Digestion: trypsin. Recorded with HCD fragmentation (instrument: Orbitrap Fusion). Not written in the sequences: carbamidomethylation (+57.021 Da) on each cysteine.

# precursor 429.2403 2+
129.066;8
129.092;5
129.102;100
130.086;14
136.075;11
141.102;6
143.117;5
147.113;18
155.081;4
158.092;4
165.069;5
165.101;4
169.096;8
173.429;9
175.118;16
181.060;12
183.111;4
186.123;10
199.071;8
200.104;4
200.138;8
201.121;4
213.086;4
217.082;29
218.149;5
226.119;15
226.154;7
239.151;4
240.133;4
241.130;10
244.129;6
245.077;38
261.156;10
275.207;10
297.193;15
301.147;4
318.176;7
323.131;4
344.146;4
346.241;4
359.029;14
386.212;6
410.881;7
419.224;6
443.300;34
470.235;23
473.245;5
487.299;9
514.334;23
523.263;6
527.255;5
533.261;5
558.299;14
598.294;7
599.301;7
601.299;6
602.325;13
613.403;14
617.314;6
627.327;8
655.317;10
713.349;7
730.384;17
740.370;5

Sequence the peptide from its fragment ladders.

Precursor record: m/z 429.2403 | charge 2+ | neutral mass 856.466 Da.

y ions in order from the C-terminus, measured from water plus a proton (19.018):
y1 147.113: +128.095 = K
y2 275.207: +128.094 = K
y3 346.241: +71.034 = A
y4 443.300: +97.059 = P
y5 514.334: +71.034 = A
y6 613.403: +99.069 = V
From the last y ion to the whole peptide (MH+): 244.07 = tentatively D + E, or M(+15.99) + P, order unknown

Take a proton (1.007) as the start and read the b series from the N-terminus:
b2 245.077: +244.070 = tentatively D + E, or M(+15.99) + P, order unknown
b3 344.146: +99.069 = V

Partial sequence: <244.070>VAPAKK.

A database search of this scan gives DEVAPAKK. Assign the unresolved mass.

- DE: calculated 244.070, observed 244.070
The whole peptide comes to 856.465 Da, against 856.466 measured.

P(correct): 0.99
Peak identities:
- y1, 147.113
- y2, 275.207
- y3, 346.241
- y4, 443.300
- y5, 514.334
- y6, 613.403
- b2, 245.077
- b3, 344.146
- y1-H2O, 129.102
- y1-NH3, 130.086
- a2, 217.082
- int APA, 240.133
- int PAK, 297.193